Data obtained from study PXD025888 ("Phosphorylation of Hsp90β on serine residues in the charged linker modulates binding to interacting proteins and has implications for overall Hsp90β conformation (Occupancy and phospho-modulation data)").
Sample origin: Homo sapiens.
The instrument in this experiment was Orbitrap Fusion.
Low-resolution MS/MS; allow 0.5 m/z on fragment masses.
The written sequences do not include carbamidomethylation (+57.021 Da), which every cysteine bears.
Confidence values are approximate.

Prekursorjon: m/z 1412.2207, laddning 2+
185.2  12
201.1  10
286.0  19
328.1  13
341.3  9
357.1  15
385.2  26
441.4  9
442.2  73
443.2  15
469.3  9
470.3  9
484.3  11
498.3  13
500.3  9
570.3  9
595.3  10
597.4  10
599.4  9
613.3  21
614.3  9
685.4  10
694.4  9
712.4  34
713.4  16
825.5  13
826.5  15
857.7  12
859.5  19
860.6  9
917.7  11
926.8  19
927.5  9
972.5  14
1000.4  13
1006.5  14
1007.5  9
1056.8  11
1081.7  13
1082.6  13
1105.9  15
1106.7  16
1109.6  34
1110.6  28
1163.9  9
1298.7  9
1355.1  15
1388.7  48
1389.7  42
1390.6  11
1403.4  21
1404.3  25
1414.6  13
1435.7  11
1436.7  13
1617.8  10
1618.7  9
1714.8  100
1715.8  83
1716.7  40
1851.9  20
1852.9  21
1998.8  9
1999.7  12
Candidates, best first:
1) DLGVLDVIFHPTQPWVFSSGADGTVR(+10.01)	secure
PTMs: a heavy SILAC label on R26
Molecular formula: C123[13C]6H193N29[15N]4O38
Theoretical neutral mass: 2822.4267 Da
Taxon: Homo sapiens
Residues the ladder does not order: D1-G3, V4-L5, T12-Q13, P14-V16, G20-D22, G23-V25
Fragment assignments:
185.2  12 "y1"
201.1  10 "a2"
286.0  19 "b3"
328.1  13 "n/a"
341.3  9 "n/a"
357.1  15 "n/a"
385.2  26 "b4 or y3"
441.4  9 "n/a"
442.2  73 "y4"
443.2  15 "y4+i"
469.3  9 "n/a"
470.3  9 "a5"
484.3  11 "n/a"
498.3  13 "b5"
500.3  9 "n/a"
570.3  9 "n/a"
595.3  10 "b6-H2O"
597.4  10 "n/a"
599.4  9 "n/a"
613.3  21 "b6"
614.3  9 "b6+i"
685.4  10 "y7"
694.4  9 "b7-H2O"
712.4  34 "b7"
713.4  16 "b7+i"
825.5  13 "b8"
826.5  15 "n/a"
857.7  12 "n/a"
859.5  19 "y9"
860.6  9 "y9+i"
917.7  11 "n/a"
926.8  19 "y17(2+)"
927.5  9 "n/a"
972.5  14 "b9"
1000.4  13 "n/a"
1006.5  14 "y10"
1007.5  9 "y10+i"
1056.8  11 "y19(2+)"
1081.7  13 "a10"
1082.6  13 "n/a"
1105.9  15 "n/a"
1106.7  16 "n/a"
1109.6  34 "b10"
1110.6  28 "b10+i"
1163.9  9 "y21(2+)"
1298.7  9 "n/a"
1355.1  15 "n/a"
1388.7  48 "y13"
1389.7  42 "y13+i"
1390.6  11 "n/a"
1403.4  21 "prec-H2O(2+)"
1404.3  25 "n/a"
1414.6  13 "n/a"
1435.7  11 "b13"
1436.7  13 "n/a"
1617.8  10 "y15"
1618.7  9 "y15+i"
1714.8  100 "y16"
1715.8  83 "y16+i"
1716.7  40 "n/a"
1851.9  20 "y17"
1852.9  21 "y17+i"
1998.8  9 "y18"
1999.7  12 "y18+i"